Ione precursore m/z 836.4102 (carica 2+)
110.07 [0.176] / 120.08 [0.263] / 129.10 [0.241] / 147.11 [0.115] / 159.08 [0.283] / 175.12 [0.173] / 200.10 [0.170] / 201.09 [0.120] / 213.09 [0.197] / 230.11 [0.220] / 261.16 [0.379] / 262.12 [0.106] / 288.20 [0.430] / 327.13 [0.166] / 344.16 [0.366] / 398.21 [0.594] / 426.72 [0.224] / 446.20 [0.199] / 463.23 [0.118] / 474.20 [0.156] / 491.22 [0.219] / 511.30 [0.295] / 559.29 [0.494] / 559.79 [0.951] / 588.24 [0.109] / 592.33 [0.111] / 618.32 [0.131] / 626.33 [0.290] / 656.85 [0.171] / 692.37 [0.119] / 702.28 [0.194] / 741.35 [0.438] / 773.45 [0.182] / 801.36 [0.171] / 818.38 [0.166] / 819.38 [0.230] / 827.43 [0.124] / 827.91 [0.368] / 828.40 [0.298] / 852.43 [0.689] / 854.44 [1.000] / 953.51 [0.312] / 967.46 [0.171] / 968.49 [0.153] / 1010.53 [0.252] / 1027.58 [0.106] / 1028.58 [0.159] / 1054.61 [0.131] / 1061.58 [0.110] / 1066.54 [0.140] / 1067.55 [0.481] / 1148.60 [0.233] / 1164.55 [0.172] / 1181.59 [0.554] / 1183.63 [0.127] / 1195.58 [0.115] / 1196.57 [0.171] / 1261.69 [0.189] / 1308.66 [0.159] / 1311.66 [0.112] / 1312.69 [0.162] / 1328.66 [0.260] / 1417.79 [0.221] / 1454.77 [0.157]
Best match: TGANFNNVLDDIHNK (99%)
Modifications: none; Formula: C71H110N22O25; Theoretical neutral mass: 1670.8012 Da; Matched intensity: 48%; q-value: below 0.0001; Protein: Elongation factor G (fusA, B2UMU2); Location: 161-175; Organism: Akkermansia muciniphila; Observed mass: 1670.806 Da; Order not shown by the fragments: T1-G2
Annotated peaks:
110.07  H immonium
120.08  F immonium
129.10  y1-18
147.11  y1
159.08  b2
230.11  b3
261.16  y2
262.12  internal-NF
327.13  b4-17
344.16  b4
398.21  y3
463.23  a5
474.20  b5-17
491.22  b5
511.30  y4
588.24  b6-17
626.33  y5
702.28  b7-17
741.35  y6
801.36  b8-17
818.38  b8
854.44  y7
953.51  y8
1067.55  y9
1181.59  y10
1328.66  y11

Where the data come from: The biological source of the sample is Akkermansia muciniphila ATCC BAA-835. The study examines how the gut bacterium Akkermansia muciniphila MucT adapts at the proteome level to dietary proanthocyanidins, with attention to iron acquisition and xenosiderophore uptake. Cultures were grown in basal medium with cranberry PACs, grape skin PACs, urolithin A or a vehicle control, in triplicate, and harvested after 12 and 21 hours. Experimental condition: strain: MucT (ATCC BAA-835); material: cells; medium: basal medium; treatment: vehicle control; time: 21 h. Peptides were produced with trypsin as the protease. Note that the data were acquired on Orbitrap Exploris 480 with HCD fragmentation.